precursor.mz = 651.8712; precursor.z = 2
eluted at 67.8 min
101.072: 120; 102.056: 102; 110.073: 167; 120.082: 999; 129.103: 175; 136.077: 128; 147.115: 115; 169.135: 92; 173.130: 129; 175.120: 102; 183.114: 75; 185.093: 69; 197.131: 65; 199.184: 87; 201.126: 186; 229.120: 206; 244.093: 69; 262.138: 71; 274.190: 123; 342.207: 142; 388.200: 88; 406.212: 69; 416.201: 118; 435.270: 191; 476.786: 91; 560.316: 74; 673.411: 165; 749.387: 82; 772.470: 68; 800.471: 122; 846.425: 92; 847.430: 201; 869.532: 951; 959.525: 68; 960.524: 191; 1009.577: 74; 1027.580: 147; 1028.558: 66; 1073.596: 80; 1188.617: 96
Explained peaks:
| m/z | ion |
|---|---|
| 101.072 | a(2) |
| 120.082 | F immonium |
| 169.135 | PV-CO internal |
| 175.120 | y(1) |
| 197.131 | PV internal |
| 416.201 | b(5)-H2O |
| 435.270 | y(8)^2 |
| 476.786 | y(9)-H2O^2 |
| 560.316 | y(5) |
| 673.411 | y(6) |
| 772.470 | y(7) |
| 869.532 | y(8) |
| 1009.577 | y(10)-H2O |
| 1027.580 | y(10) |
Interpretation: GAFGTPVINLGTR (99%)
Chemical formula: C58H95N17O17 | Calculated mass: 1301.7092 Da | Mass error: +14.3 ppm | Intensity explained: 52% | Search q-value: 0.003 | From protein: Bifunctional UDP-N-acetylglucosamine 2-epimerase/N-acetylmannosamine kinase (GNE, Q9Y223) | Neutral mass: 1301.728 Da

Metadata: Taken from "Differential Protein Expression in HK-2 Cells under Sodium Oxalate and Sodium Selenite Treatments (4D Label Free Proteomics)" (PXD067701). Taxon: Homo sapiens. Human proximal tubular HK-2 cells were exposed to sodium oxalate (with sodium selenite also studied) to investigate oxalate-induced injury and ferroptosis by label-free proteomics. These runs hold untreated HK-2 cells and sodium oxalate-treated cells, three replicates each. Recorded for this sample: strain: HK-2; material: cells; treatment: sodium oxalate. The protease here was trypsin. Spectra were acquired by HCD fragmentation; the instrument was Q Exactive.